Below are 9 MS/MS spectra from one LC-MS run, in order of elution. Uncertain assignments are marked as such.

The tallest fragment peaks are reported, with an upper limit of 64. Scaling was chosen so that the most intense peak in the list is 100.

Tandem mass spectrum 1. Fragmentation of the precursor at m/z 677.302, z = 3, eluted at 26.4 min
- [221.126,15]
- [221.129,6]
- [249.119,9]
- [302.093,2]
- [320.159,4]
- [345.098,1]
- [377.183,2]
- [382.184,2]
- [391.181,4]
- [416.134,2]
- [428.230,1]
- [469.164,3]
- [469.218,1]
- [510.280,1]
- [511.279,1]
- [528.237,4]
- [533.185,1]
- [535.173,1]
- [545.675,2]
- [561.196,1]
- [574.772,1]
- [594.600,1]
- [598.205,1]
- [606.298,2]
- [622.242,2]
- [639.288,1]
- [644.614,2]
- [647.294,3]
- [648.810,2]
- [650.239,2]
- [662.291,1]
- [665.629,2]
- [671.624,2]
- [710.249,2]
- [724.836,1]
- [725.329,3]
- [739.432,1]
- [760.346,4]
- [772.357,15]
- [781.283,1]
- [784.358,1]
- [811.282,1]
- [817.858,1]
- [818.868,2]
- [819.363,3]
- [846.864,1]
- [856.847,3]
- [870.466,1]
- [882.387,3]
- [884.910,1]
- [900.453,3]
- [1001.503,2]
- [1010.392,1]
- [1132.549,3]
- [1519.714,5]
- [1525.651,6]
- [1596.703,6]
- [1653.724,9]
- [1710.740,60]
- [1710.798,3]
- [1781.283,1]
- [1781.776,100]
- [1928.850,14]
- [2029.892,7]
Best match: TFAGGADDYMTKPFHKDE
Conf.: 99%
Other candidates: none close
Protein match: Cell cycle transcriptional regulator CtrA (ctrA, B8H358)
Fragment matches:
- [221.126,15] = n/a
- [221.129,6] = a2
- [249.119,9] = b2
- [302.093,2] = n/a
- [320.159,4] = b3
- [345.098,1] = n/a
- [377.183,2] = b4
- [382.184,2] = internal PFH
- [391.181,4] = y3
- [416.134,2] = n/a
- [428.230,1] = n/a
- [469.164,3] = n/a
- [469.218,1] = n/a
- [510.280,1] = internal KPFH
- [511.279,1] = n/a
- [528.237,4] = y4
- [533.185,1] = n/a
- [535.173,1] = n/a
- [545.675,2] = n/a
- [561.196,1] = n/a
- [574.772,1] = n/a
- [594.600,1] = y16^3
- [598.205,1] = n/a
- [606.298,2] = n/a
- [622.242,2] = n/a
- [639.288,1] = n/a
- [644.614,2] = n/a
- [647.294,3] = n/a
- [648.810,2] = n/a
- [650.239,2] = n/a
- [662.291,1] = n/a
- [665.629,2] = n/a
- [671.624,2] = parent-NH3^3
- [710.249,2] = n/a
- [724.836,1] = n/a
- [725.329,3] = n/a
- [739.432,1] = n/a
- [760.346,4] = n/a
- [772.357,15] = y6
- [781.283,1] = n/a
- [784.358,1] = n/a
- [811.282,1] = n/a
- [817.858,1] = n/a
- [818.868,2] = n/a
- [819.363,3] = n/a
- [846.864,1] = y15-H2O^2
- [856.847,3] = n/a
- [870.466,1] = n/a
- [882.387,3] = y16-H2O^2
- [884.910,1] = n/a
- [900.453,3] = y7
- [1001.503,2] = y8
- [1010.392,1] = n/a
- [1132.549,3] = y9
- [1519.714,5] = n/a
- [1525.651,6] = y12
- [1596.703,6] = y13
- [1653.724,9] = y14
- [1710.740,60] = y15
- [1710.798,3] = n/a
- [1781.283,1] = n/a
- [1781.776,100] = y16
- [1928.850,14] = y17
- [2029.892,7] = parent

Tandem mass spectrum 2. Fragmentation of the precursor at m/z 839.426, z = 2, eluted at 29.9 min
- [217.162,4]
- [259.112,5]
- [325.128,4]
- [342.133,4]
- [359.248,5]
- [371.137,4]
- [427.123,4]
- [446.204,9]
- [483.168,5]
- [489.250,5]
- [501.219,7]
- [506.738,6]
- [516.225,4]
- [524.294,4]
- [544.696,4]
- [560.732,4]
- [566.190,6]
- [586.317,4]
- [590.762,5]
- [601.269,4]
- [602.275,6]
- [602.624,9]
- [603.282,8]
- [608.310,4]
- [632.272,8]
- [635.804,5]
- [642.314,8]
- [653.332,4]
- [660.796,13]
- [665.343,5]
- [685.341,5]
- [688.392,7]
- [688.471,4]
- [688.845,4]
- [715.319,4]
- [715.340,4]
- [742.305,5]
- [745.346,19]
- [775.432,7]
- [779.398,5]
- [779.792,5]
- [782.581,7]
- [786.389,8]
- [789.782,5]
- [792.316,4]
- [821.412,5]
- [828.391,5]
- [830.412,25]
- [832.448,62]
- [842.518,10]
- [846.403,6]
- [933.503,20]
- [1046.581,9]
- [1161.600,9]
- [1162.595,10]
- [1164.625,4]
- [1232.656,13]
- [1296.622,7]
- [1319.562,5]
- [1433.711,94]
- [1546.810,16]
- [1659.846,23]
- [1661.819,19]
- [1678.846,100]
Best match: MIGGSADLTGSNNTLVK
Conf.: 99%
Other candidates: none close
Protein match: Transketolase (CCNA_03735, A0A0H3CFS6)
Fragment matches:
- [217.162,4] = n/a
- [259.112,5] = n/a
- [325.128,4] = n/a
- [342.133,4] = n/a
- [359.248,5] = n/a
- [371.137,4] = n/a
- [427.123,4] = n/a
- [446.204,9] = b5
- [483.168,5] = n/a
- [489.250,5] = n/a
- [501.219,7] = n/a
- [506.738,6] = n/a
- [516.225,4] = n/a
- [524.294,4] = n/a
- [544.696,4] = n/a
- [560.732,4] = n/a
- [566.190,6] = n/a
- [586.317,4] = n/a
- [590.762,5] = n/a
- [601.269,4] = n/a
- [602.275,6] = n/a
- [602.624,9] = n/a
- [603.282,8] = n/a
- [608.310,4] = y12-NH3^2
- [632.272,8] = b7
- [635.804,5] = n/a
- [642.314,8] = n/a
- [653.332,4] = n/a
- [660.796,13] = n/a
- [665.343,5] = n/a
- [685.341,5] = n/a
- [688.392,7] = y6
- [688.471,4] = n/a
- [688.845,4] = y14^2
- [715.319,4] = n/a
- [715.340,4] = n/a
- [742.305,5] = n/a
- [745.346,19] = b8
- [775.432,7] = y7
- [779.398,5] = n/a
- [779.792,5] = n/a
- [782.581,7] = n/a
- [786.389,8] = n/a
- [789.782,5] = n/a
- [792.316,4] = n/a
- [821.412,5] = n/a
- [828.391,5] = b9-H2O
- [830.412,25] = parent-H2O^2
- [832.448,62] = y8
- [842.518,10] = n/a
- [846.403,6] = b9
- [933.503,20] = y9
- [1046.581,9] = y10
- [1161.600,9] = y11
- [1162.595,10] = y11 13C
- [1164.625,4] = n/a
- [1232.656,13] = y12
- [1296.622,7] = n/a
- [1319.562,5] = n/a
- [1433.711,94] = y15
- [1546.810,16] = y16
- [1659.846,23] = n/a
- [1661.819,19] = n/a
- [1678.846,100] = n/a

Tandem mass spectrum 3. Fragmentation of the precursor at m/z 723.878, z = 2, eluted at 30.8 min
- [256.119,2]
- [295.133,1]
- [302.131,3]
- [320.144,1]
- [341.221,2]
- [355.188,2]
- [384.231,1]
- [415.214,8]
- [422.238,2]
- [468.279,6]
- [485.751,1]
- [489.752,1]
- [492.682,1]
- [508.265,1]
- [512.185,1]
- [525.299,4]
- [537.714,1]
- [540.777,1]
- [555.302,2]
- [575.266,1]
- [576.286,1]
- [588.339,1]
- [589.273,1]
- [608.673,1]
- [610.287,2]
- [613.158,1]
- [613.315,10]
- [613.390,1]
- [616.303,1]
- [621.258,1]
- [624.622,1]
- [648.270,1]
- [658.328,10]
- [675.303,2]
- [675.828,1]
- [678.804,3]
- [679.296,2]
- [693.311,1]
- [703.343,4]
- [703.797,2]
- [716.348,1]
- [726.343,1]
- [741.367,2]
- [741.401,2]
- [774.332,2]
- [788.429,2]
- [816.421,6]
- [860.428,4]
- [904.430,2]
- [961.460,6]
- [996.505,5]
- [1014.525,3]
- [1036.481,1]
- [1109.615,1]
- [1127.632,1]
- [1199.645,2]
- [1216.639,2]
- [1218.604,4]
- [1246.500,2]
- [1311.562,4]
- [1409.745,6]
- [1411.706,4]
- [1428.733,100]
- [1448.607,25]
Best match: IPSAVGYQPTLATE
Conf.: 85%
Other candidates: none close
Protein match: ATP synthase subunit beta (atpD, Q9A2V9)
Fragment matches:
- [256.119,2] = n/a
- [295.133,1] = n/a
- [302.131,3] = y3-H2O
- [320.144,1] = y3
- [341.221,2] = n/a
- [355.188,2] = n/a
- [384.231,1] = n/a
- [415.214,8] = y4-H2O
- [422.238,2] = n/a
- [468.279,6] = b5
- [485.751,1] = n/a
- [489.752,1] = n/a
- [492.682,1] = n/a
- [508.265,1] = n/a
- [512.185,1] = n/a
- [525.299,4] = b6
- [537.714,1] = n/a
- [540.777,1] = n/a
- [555.302,2] = n/a
- [575.266,1] = n/a
- [576.286,1] = n/a
- [588.339,1] = n/a
- [589.273,1] = n/a
- [608.673,1] = n/a
- [610.287,2] = n/a
- [613.158,1] = n/a
- [613.315,10] = y6-H2O
- [613.390,1] = n/a
- [616.303,1] = n/a
- [621.258,1] = n/a
- [624.622,1] = n/a
- [648.270,1] = n/a
- [658.328,10] = n/a
- [675.303,2] = n/a
- [675.828,1] = n/a
- [678.804,3] = n/a
- [679.296,2] = n/a
- [693.311,1] = n/a
- [703.343,4] = n/a
- [703.797,2] = n/a
- [716.348,1] = n/a
- [726.343,1] = n/a
- [741.367,2] = y7-H2O
- [741.401,2] = n/a
- [774.332,2] = n/a
- [788.429,2] = a8
- [816.421,6] = b8
- [860.428,4] = n/a
- [904.430,2] = y8-H2O
- [961.460,6] = y9-H2O
- [996.505,5] = b10-H2O
- [1014.525,3] = b10
- [1036.481,1] = n/a
- [1109.615,1] = n/a
- [1127.632,1] = n/a
- [1199.645,2] = n/a
- [1216.639,2] = n/a
- [1218.604,4] = y12-H2O
- [1246.500,2] = n/a
- [1311.562,4] = n/a
- [1409.745,6] = n/a
- [1411.706,4] = n/a
- [1428.733,100] = n/a
- [1448.607,25] = n/a

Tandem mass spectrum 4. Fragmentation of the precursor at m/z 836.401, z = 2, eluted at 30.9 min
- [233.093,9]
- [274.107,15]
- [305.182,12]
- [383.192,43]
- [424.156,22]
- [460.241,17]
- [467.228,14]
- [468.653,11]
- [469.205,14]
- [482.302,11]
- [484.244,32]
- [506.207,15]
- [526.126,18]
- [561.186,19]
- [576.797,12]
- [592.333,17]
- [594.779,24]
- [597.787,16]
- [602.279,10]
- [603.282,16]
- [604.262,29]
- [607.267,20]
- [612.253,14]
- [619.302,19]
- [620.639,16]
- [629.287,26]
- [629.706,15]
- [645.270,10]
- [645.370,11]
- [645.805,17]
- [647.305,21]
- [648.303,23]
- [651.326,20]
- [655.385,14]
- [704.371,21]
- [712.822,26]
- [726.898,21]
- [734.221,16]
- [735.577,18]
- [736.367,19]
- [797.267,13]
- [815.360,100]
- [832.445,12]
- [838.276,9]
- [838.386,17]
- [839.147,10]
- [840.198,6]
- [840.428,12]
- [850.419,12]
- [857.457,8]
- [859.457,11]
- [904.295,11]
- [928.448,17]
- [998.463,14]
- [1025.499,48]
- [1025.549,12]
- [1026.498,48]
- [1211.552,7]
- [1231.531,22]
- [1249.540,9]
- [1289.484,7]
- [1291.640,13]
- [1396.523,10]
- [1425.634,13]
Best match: PDGITYPIPGNDDAAR
Conf.: 85%
Other candidates: none close
Protein match: Small ribosomal subunit protein uS2 (rpsB, B8GWS3)
Fragment matches:
- [233.093,9] = n/a
- [274.107,15] = n/a
- [305.182,12] = n/a
- [383.192,43] = b4
- [424.156,22] = n/a
- [460.241,17] = n/a
- [467.228,14] = n/a
- [468.653,11] = n/a
- [469.205,14] = n/a
- [482.302,11] = n/a
- [484.244,32] = b5
- [506.207,15] = n/a
- [526.126,18] = n/a
- [561.186,19] = n/a
- [576.797,12] = n/a
- [592.333,17] = n/a
- [594.779,24] = y11^2
- [597.787,16] = n/a
- [602.279,10] = n/a
- [603.282,16] = n/a
- [604.262,29] = n/a
- [607.267,20] = n/a
- [612.253,14] = n/a
- [619.302,19] = n/a
- [620.639,16] = n/a
- [629.287,26] = b6-H2O
- [629.706,15] = n/a
- [645.270,10] = n/a
- [645.370,11] = n/a
- [645.805,17] = n/a
- [647.305,21] = b6
- [648.303,23] = n/a
- [651.326,20] = n/a
- [655.385,14] = n/a
- [704.371,21] = n/a
- [712.822,26] = n/a
- [726.898,21] = n/a
- [734.221,16] = n/a
- [735.577,18] = n/a
- [736.367,19] = n/a
- [797.267,13] = n/a
- [815.360,100] = y8
- [832.445,12] = n/a
- [838.276,9] = n/a
- [838.386,17] = n/a
- [839.147,10] = n/a
- [840.198,6] = n/a
- [840.428,12] = n/a
- [850.419,12] = n/a
- [857.457,8] = b8
- [859.457,11] = n/a
- [904.295,11] = n/a
- [928.448,17] = y9
- [998.463,14] = n/a
- [1025.499,48] = y10
- [1025.549,12] = n/a
- [1026.498,48] = y10 13C
- [1211.552,7] = n/a
- [1231.531,22] = n/a
- [1249.540,9] = n/a
- [1289.484,7] = n/a
- [1291.640,13] = n/a
- [1396.523,10] = n/a
- [1425.634,13] = n/a

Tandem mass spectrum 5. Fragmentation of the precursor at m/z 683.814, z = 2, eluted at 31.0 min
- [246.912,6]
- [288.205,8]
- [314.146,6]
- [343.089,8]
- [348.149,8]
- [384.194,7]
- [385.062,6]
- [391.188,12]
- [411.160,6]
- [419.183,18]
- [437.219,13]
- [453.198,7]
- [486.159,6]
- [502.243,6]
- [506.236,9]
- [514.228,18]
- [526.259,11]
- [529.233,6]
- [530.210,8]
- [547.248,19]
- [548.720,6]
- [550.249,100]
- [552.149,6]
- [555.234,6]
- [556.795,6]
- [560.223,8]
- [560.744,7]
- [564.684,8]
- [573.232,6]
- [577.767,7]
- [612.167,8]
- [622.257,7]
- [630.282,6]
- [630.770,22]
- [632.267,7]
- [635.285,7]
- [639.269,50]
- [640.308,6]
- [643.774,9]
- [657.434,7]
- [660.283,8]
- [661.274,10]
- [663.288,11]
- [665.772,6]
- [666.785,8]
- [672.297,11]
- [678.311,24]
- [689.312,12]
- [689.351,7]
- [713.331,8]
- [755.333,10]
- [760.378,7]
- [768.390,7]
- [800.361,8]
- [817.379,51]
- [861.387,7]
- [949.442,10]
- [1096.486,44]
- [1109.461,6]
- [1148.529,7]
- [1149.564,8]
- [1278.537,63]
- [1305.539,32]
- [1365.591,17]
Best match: GNVPSAYQPSFAE
Conf.: 99%
Other candidates: none close
Protein match: Chemotaxis motA protein (motA, A0A0H3C5K4)
Fragment matches:
- [246.912,6] = n/a
- [288.205,8] = n/a
- [314.146,6] = n/a
- [343.089,8] = n/a
- [348.149,8] = y3-H2O
- [384.194,7] = n/a
- [385.062,6] = n/a
- [391.188,12] = n/a
- [411.160,6] = n/a
- [419.183,18] = n/a
- [437.219,13] = n/a
- [453.198,7] = y4
- [486.159,6] = n/a
- [502.243,6] = n/a
- [506.236,9] = n/a
- [514.228,18] = n/a
- [526.259,11] = b6
- [529.233,6] = n/a
- [530.210,8] = n/a
- [547.248,19] = internal PSAYQ
- [548.720,6] = n/a
- [550.249,100] = y5
- [552.149,6] = n/a
- [555.234,6] = n/a
- [556.795,6] = n/a
- [560.223,8] = n/a
- [560.744,7] = n/a
- [564.684,8] = n/a
- [573.232,6] = n/a
- [577.767,7] = n/a
- [612.167,8] = n/a
- [622.257,7] = n/a
- [630.282,6] = n/a
- [630.770,22] = n/a
- [632.267,7] = n/a
- [635.285,7] = n/a
- [639.269,50] = n/a
- [640.308,6] = n/a
- [643.774,9] = n/a
- [657.434,7] = n/a
- [660.283,8] = n/a
- [661.274,10] = y6-NH3
- [663.288,11] = n/a
- [665.772,6] = n/a
- [666.785,8] = n/a
- [672.297,11] = b7-NH3
- [678.311,24] = y6
- [689.312,12] = b7
- [689.351,7] = n/a
- [713.331,8] = n/a
- [755.333,10] = n/a
- [760.378,7] = n/a
- [768.390,7] = n/a
- [800.361,8] = b8-NH3
- [817.379,51] = b8
- [861.387,7] = n/a
- [949.442,10] = n/a
- [1096.486,44] = y10
- [1109.461,6] = n/a
- [1148.529,7] = b11
- [1149.564,8] = n/a
- [1278.537,63] = n/a
- [1305.539,32] = n/a
- [1365.591,17] = n/a

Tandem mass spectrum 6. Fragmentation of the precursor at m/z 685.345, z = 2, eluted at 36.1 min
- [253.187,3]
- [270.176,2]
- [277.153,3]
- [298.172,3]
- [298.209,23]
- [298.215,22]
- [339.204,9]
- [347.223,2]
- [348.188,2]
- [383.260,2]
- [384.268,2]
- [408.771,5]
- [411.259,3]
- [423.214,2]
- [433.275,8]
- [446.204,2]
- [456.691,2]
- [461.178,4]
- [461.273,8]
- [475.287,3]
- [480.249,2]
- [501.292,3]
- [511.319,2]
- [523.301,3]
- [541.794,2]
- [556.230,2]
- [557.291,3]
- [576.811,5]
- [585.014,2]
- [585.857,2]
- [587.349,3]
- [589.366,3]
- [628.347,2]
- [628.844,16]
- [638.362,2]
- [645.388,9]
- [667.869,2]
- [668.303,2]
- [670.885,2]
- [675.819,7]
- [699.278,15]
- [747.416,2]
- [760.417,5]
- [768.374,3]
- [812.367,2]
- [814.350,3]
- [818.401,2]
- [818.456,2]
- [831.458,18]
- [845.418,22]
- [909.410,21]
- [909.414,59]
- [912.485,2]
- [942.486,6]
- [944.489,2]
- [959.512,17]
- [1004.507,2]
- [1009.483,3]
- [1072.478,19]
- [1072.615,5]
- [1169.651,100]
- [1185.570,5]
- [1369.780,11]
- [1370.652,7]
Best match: LALYPLGSC(cam)TM(ox)K
Conf.: 85%
Other candidates: none close
Protein match: Probable glycine dehydrogenase (decarboxylating) subunit 2 (gcvPB, Q9A354)
Fragment matches:
- [253.187,3] = n/a
- [270.176,2] = n/a
- [277.153,3] = n/a
- [298.172,3] = n/a
- [298.209,23] = n/a
- [298.215,22] = b3
- [339.204,9] = n/a
- [347.223,2] = n/a
- [348.188,2] = n/a
- [383.260,2] = n/a
- [384.268,2] = n/a
- [408.771,5] = n/a
- [411.259,3] = n/a
- [423.214,2] = n/a
- [433.275,8] = n/a
- [446.204,2] = y8-H2O^2
- [456.691,2] = n/a
- [461.178,4] = n/a
- [461.273,8] = b4
- [475.287,3] = n/a
- [480.249,2] = n/a
- [501.292,3] = n/a
- [511.319,2] = n/a
- [523.301,3] = n/a
- [541.794,2] = n/a
- [556.230,2] = n/a
- [557.291,3] = n/a
- [576.811,5] = n/a
- [585.014,2] = n/a
- [585.857,2] = n/a
- [587.349,3] = n/a
- [589.366,3] = n/a
- [628.347,2] = n/a
- [628.844,16] = n/a
- [638.362,2] = n/a
- [645.388,9] = n/a
- [667.869,2] = n/a
- [668.303,2] = n/a
- [670.885,2] = n/a
- [675.819,7] = n/a
- [699.278,15] = y6
- [747.416,2] = n/a
- [760.417,5] = n/a
- [768.374,3] = n/a
- [812.367,2] = y7
- [814.350,3] = n/a
- [818.401,2] = n/a
- [818.456,2] = n/a
- [831.458,18] = n/a
- [845.418,22] = y8-CH4SO
- [909.410,21] = n/a
- [909.414,59] = y8
- [912.485,2] = n/a
- [942.486,6] = n/a
- [944.489,2] = n/a
- [959.512,17] = n/a
- [1004.507,2] = n/a
- [1009.483,3] = n/a
- [1072.478,19] = y9
- [1072.615,5] = n/a
- [1169.651,100] = n/a
- [1185.570,5] = y10
- [1369.780,11] = n/a
- [1370.652,7] = n/a

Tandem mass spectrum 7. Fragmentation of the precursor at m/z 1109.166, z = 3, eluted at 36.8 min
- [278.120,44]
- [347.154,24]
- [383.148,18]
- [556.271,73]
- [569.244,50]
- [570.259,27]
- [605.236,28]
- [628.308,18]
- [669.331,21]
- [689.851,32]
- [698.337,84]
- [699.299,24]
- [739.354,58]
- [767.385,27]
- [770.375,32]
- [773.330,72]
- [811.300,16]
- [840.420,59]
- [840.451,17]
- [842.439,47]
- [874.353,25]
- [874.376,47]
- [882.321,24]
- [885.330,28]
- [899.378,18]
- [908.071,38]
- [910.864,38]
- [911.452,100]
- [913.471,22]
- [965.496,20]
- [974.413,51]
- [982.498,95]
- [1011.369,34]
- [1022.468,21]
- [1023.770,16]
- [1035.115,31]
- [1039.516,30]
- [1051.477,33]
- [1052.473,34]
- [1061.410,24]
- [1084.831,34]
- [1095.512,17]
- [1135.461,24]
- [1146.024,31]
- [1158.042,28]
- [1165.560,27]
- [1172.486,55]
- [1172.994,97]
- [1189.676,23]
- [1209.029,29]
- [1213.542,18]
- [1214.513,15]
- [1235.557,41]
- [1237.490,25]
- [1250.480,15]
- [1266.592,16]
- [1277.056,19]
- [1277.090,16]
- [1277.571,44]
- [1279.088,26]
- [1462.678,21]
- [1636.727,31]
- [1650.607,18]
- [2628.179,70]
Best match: AAAAEAAAAAAAAPAVEEAPAEEAPAAEAPAEEAAEG + a potassium ion in place of a proton (+37.956 Da) (site open)
Conf.: 40%
Other candidates: none close
Fragment matches:
- [278.120,44] = n/a
- [347.154,24] = y4
- [383.148,18] = n/a
- [556.271,73] = b7
- [569.244,50] = n/a
- [570.259,27] = n/a
- [605.236,28] = y6
- [628.308,18] = n/a
- [669.331,21] = n/a
- [689.851,32] = n/a
- [698.337,84] = b9
- [699.299,24] = n/a
- [739.354,58] = n/a
- [767.385,27] = n/a
- [770.375,32] = n/a
- [773.330,72] = y8
- [811.300,16] = n/a
- [840.420,59] = b11
- [840.451,17] = n/a
- [842.439,47] = n/a
- [874.353,25] = n/a
- [874.376,47] = n/a
- [882.321,24] = n/a
- [885.330,28] = n/a
- [899.378,18] = n/a
- [908.071,38] = n/a
- [910.864,38] = n/a
- [911.452,100] = b12
- [913.471,22] = n/a
- [965.496,20] = n/a
- [974.413,51] = n/a
- [982.498,95] = b13
- [1011.369,34] = y10
- [1022.468,21] = n/a
- [1023.770,16] = n/a
- [1035.115,31] = n/a
- [1039.516,30] = n/a
- [1051.477,33] = n/a
- [1052.473,34] = n/a
- [1061.410,24] = n/a
- [1084.831,34] = n/a
- [1095.512,17] = n/a
- [1135.461,24] = n/a
- [1146.024,31] = n/a
- [1158.042,28] = n/a
- [1165.560,27] = n/a
- [1172.486,55] = n/a
- [1172.994,97] = n/a
- [1189.676,23] = n/a
- [1209.029,29] = n/a
- [1213.542,18] = n/a
- [1214.513,15] = n/a
- [1235.557,41] = n/a
- [1237.490,25] = n/a
- [1250.480,15] = y13
- [1266.592,16] = n/a
- [1277.056,19] = n/a
- [1277.090,16] = n/a
- [1277.571,44] = n/a
- [1279.088,26] = n/a
- [1462.678,21] = n/a
- [1636.727,31] = n/a
- [1650.607,18] = n/a
- [2628.179,70] = y28

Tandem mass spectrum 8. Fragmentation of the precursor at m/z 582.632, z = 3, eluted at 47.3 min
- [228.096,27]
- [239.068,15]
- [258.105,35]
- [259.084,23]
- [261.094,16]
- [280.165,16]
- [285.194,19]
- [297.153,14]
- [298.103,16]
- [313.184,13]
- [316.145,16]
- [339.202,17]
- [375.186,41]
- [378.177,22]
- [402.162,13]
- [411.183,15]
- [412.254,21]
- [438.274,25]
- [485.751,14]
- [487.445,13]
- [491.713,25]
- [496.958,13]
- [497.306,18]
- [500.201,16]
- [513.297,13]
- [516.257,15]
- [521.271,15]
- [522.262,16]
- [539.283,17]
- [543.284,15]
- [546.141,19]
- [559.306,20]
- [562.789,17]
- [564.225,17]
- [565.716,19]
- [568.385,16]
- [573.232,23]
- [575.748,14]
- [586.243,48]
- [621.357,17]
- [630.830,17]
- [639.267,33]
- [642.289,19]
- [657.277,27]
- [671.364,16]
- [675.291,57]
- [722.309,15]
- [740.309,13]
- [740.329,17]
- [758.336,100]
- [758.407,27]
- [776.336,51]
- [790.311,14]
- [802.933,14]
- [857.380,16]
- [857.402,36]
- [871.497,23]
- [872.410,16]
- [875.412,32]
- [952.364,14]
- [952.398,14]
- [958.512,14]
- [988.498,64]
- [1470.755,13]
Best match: AGDGTTTATVLAQAIVQE
Conf.: 90%
Other candidates: none close
Protein match: Chaperonin GroEL (groEL, B8H163)
Fragment matches:
- [228.096,27] = n/a
- [239.068,15] = n/a
- [258.105,35] = y2-H2O
- [259.084,23] = n/a
- [261.094,16] = n/a
- [280.165,16] = n/a
- [285.194,19] = n/a
- [297.153,14] = n/a
- [298.103,16] = n/a
- [313.184,13] = internal LAQ
- [316.145,16] = n/a
- [339.202,17] = n/a
- [375.186,41] = y3
- [378.177,22] = n/a
- [402.162,13] = b5
- [411.183,15] = n/a
- [412.254,21] = internal VLAQ
- [438.274,25] = n/a
- [485.751,14] = n/a
- [487.445,13] = n/a
- [491.713,25] = n/a
- [496.958,13] = n/a
- [497.306,18] = n/a
- [500.201,16] = n/a
- [513.297,13] = n/a
- [516.257,15] = n/a
- [521.271,15] = n/a
- [522.262,16] = n/a
- [539.283,17] = n/a
- [543.284,15] = n/a
- [546.141,19] = n/a
- [559.306,20] = y5
- [562.789,17] = n/a
- [564.225,17] = n/a
- [565.716,19] = n/a
- [568.385,16] = n/a
- [573.232,23] = n/a
- [575.748,14] = n/a
- [586.243,48] = b7-H2O
- [621.357,17] = n/a
- [630.830,17] = n/a
- [639.267,33] = n/a
- [642.289,19] = n/a
- [657.277,27] = b8-H2O
- [671.364,16] = n/a
- [675.291,57] = b8
- [722.309,15] = n/a
- [740.309,13] = n/a
- [740.329,17] = n/a
- [758.336,100] = b9-H2O
- [758.407,27] = y7
- [776.336,51] = b9
- [790.311,14] = n/a
- [802.933,14] = n/a
- [857.380,16] = n/a
- [857.402,36] = b10-H2O
- [871.497,23] = y8
- [872.410,16] = n/a
- [875.412,32] = b10
- [952.364,14] = n/a
- [952.398,14] = n/a
- [958.512,14] = n/a
- [988.498,64] = b11
- [1470.755,13] = b16

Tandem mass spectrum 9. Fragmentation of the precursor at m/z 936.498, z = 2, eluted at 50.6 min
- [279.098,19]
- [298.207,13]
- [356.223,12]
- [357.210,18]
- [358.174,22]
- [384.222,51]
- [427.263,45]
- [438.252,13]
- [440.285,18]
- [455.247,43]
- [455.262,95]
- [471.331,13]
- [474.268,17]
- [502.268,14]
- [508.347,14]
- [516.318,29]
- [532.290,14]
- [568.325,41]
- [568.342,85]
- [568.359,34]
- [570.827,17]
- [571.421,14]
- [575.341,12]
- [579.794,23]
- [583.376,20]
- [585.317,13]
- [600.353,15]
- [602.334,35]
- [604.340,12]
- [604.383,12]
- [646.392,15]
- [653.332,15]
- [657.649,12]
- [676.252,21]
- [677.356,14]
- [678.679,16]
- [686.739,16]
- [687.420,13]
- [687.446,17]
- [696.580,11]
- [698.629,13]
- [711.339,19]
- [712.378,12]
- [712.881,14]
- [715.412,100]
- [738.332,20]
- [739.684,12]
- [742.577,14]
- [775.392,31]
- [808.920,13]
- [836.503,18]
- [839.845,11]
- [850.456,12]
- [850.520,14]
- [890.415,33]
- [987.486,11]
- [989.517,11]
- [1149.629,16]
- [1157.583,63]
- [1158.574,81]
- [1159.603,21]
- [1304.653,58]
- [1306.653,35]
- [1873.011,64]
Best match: IAAQAIFPAVDPLDSTSR
Conf.: 90%
Other candidates: none close
Protein match: ATP synthase subunit beta (atpD, Q9A2V9)
Fragment matches:
- [279.098,19] = n/a
- [298.207,13] = n/a
- [356.223,12] = n/a
- [357.210,18] = n/a
- [358.174,22] = n/a
- [384.222,51] = b4
- [427.263,45] = a5
- [438.252,13] = n/a
- [440.285,18] = n/a
- [455.247,43] = n/a
- [455.262,95] = b5
- [471.331,13] = n/a
- [474.268,17] = n/a
- [502.268,14] = n/a
- [508.347,14] = n/a
- [516.318,29] = n/a
- [532.290,14] = n/a
- [568.325,41] = n/a
- [568.342,85] = b6
- [568.359,34] = n/a
- [570.827,17] = n/a
- [571.421,14] = n/a
- [575.341,12] = n/a
- [579.794,23] = n/a
- [583.376,20] = n/a
- [585.317,13] = n/a
- [600.353,15] = n/a
- [602.334,35] = n/a
- [604.340,12] = n/a
- [604.383,12] = n/a
- [646.392,15] = n/a
- [653.332,15] = n/a
- [657.649,12] = n/a
- [676.252,21] = n/a
- [677.356,14] = n/a
- [678.679,16] = n/a
- [686.739,16] = n/a
- [687.420,13] = a7
- [687.446,17] = n/a
- [696.580,11] = n/a
- [698.629,13] = n/a
- [711.339,19] = n/a
- [712.378,12] = n/a
- [712.881,14] = n/a
- [715.412,100] = b7
- [738.332,20] = n/a
- [739.684,12] = n/a
- [742.577,14] = n/a
- [775.392,31] = y7
- [808.920,13] = y15^2
- [836.503,18] = n/a
- [839.845,11] = n/a
- [850.456,12] = n/a
- [850.520,14] = n/a
- [890.415,33] = y8
- [987.486,11] = n/a
- [989.517,11] = n/a
- [1149.629,16] = n/a
- [1157.583,63] = y11
- [1158.574,81] = n/a
- [1159.603,21] = n/a
- [1304.653,58] = y12
- [1306.653,35] = n/a
- [1873.011,64] = n/a

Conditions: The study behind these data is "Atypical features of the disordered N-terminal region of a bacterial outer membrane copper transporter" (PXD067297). Taxon: Caulobacter vibrioides NA1000. Experimental condition: strain: NA1000; medium: PYE. Digestion: trypsin. The peptides were measured on timsTOF Pro.